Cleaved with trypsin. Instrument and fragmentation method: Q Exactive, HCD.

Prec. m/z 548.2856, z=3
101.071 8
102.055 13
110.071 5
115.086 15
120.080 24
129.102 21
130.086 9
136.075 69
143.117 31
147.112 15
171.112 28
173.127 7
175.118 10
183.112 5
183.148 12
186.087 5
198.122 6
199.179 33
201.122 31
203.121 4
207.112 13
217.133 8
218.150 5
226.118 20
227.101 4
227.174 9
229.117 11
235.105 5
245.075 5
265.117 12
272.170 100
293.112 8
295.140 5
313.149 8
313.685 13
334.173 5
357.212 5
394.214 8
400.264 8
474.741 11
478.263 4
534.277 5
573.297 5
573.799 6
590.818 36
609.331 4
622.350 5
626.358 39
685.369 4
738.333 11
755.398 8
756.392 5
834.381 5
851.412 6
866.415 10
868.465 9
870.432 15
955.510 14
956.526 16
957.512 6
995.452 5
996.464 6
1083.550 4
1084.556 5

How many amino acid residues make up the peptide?
14 residues.

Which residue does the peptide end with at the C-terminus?
Arginine, symbol R.

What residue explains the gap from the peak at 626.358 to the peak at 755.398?
Gap 129.040: glutamate (E), residue mass 129.043.

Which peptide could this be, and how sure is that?
- VAYEPQSLEPEKPR | 0.99

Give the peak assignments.
Q immonium = 101.071, E immonium = 102.055, Y immonium = 136.075, a2 = 143.117, b2 = 171.112, internal SL-CO = 173.127, y1 = 175.118, internal SL-H2O = 183.112, internal PQ-CO = 198.122, internal SL = 201.122, internal AY-CO = 207.112, internal PQ = 226.118, internal EP = 227.101, internal AY = 235.105, internal YE-CO = 265.117, y2 = 272.170, internal YE = 293.112, internal PQS-H2O = 295.140, internal PQS = 313.149, y5++ = 313.685, b3 = 334.173, y3 = 400.264, y8++ = 478.263, y10++ = 590.818, y5-NH3 = 609.331, y5 = 626.358, y6 = 755.398, b8-H2O = 870.432, y8 = 955.510

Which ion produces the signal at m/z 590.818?
That peak, m/z 590.818, is y10++: the last 10 residues (PQSLEPEKPR), charge 2+.

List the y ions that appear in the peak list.
y1, y2, y3, y5, y6, y8 and y10.